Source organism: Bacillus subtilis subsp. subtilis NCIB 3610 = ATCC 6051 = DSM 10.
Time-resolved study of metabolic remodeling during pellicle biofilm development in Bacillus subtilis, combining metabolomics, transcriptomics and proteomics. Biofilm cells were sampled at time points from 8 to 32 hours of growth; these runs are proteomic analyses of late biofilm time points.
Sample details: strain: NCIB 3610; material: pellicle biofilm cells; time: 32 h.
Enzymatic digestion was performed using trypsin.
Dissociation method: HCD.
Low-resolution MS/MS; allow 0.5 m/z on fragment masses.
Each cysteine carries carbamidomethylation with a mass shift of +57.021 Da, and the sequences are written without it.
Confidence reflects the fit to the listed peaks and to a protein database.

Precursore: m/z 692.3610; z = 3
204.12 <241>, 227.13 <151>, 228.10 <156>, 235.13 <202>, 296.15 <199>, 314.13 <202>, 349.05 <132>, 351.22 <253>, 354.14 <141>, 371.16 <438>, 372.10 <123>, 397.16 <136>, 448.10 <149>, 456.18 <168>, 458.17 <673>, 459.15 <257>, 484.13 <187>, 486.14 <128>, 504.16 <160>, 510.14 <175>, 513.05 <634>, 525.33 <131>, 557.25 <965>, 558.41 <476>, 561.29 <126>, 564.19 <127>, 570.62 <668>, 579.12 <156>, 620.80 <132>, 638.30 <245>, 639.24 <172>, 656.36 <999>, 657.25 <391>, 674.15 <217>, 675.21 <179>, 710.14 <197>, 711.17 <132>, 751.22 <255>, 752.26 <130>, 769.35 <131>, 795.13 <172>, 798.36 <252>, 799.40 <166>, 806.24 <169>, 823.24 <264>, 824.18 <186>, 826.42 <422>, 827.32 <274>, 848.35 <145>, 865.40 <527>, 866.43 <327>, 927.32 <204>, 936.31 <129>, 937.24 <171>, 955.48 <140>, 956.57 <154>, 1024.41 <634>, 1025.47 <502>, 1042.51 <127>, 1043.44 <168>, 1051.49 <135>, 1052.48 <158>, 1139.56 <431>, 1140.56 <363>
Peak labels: y3 +PVR 371.16, y4 +S 458.17, y5 +V 557.25, y6 +V 656.36, y7 +I 769.35, y8 +G 826.42, y9 +E 955.48, y10 +S 1042.51, y11 +P 1139.56, y11++ 570.62, b7 710.14, b8 +I 823.24, b9 +L 936.31, y3-NH3 354.14, y6-H2O 638.30, y3 13C 372.10, y4 13C 459.15, y5 13C 558.41, y6 13C 657.25, y8 13C 827.32, y11 13C 1140.56
Proposed sequence: MMGDGFAILPSEGIVVSPVR - high
Modifications: none
Calculated monoisotopic mass: 2074.0591 Da
Precursor mass error: +1.0 ppm
Source protein: PTS system glucose-specific EIICBA component (ptsG, P20166)
Protein positions: 575-594
Taxon: Bacillus subtilis
Observed mass: 2074.061 Da
Residues the ladder does not order: M1-A7, P18-R20